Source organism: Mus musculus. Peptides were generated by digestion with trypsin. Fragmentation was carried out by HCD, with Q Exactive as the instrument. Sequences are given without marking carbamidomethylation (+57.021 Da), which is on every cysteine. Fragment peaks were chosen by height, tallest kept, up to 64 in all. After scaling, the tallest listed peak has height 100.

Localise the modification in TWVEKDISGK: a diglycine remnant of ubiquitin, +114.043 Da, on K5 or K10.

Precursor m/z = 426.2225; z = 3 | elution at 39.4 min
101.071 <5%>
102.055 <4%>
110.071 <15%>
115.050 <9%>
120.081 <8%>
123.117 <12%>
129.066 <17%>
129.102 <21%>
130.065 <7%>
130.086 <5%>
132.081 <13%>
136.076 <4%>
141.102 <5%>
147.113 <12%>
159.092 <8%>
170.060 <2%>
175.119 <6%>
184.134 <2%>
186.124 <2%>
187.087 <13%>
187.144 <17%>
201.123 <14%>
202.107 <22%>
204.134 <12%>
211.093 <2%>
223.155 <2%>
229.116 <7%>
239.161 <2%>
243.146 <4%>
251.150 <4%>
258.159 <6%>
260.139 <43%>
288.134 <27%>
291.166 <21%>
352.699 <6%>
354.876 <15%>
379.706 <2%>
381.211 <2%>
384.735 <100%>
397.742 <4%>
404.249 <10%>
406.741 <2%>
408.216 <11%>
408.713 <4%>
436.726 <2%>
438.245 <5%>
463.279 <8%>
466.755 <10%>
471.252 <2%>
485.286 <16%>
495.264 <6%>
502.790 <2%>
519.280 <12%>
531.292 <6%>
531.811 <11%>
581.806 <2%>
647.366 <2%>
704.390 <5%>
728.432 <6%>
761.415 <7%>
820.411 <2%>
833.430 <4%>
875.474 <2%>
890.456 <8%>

The modification sits at K5, so the peptide is TWVEK[+114.0429]DISGK. Placement on K5 fits y1 at 147.113, y3 at 291.166 and y5 at 519.280; placement on K10 does not.

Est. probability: 99%
Peak labels: 260.139 [y5++] | 288.134 [b2] | 291.166 [y3] | 129.102 [y1-H2O] | 147.113 [y1] | 519.280 [y5] | 204.134 [y2] | 404.249 [y4] | 890.456 [y7] | 159.092 [imm(W)] | 761.415 [y6] | 495.264 [y8++] | 130.086 [y1-NH3] | 102.055 [imm(E)] | 186.124 [y2-H2O] | 436.726 [y7-H2O++] | 471.252 [int. VEK[+114.0429]] | 381.211 [y6++]